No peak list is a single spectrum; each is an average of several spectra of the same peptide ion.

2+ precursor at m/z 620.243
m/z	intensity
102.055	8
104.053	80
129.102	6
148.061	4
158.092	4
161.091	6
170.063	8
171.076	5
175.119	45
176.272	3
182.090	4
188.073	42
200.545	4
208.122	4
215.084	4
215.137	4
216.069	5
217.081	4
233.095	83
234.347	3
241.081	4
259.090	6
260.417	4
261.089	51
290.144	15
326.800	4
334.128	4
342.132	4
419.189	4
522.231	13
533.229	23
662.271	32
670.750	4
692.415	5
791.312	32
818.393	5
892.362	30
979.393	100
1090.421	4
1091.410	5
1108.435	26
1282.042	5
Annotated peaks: 102.055 -> imm(E) | 104.053 -> imm(M) | 158.092 -> y1-NH3 | 175.119 -> y1 | 217.081 -> internal ES | 233.095 -> a2 | 241.081 -> internal EE-H2O | 259.090 -> internal EE | 261.089 -> b2 | 290.144 -> y2 | 419.189 -> y3 | 533.229 -> y4 | 662.271 -> y5 | 791.312 -> y6 | 892.362 -> y7 | 979.393 -> y8 | 1090.421 -> y9-H2O | 1091.410 -> y9-NH3 | 1108.435 -> y9
Candidate sequences:
1. MESTEENEDR, 99%
Mods: none
Formula: C46H74N14O24S
Share of listed intensity explained: 79%
Bonds covered: 9 of 9
Residues the ladder does not order: none

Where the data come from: The sample derives from Mus musculus. Dissociation method: HCD.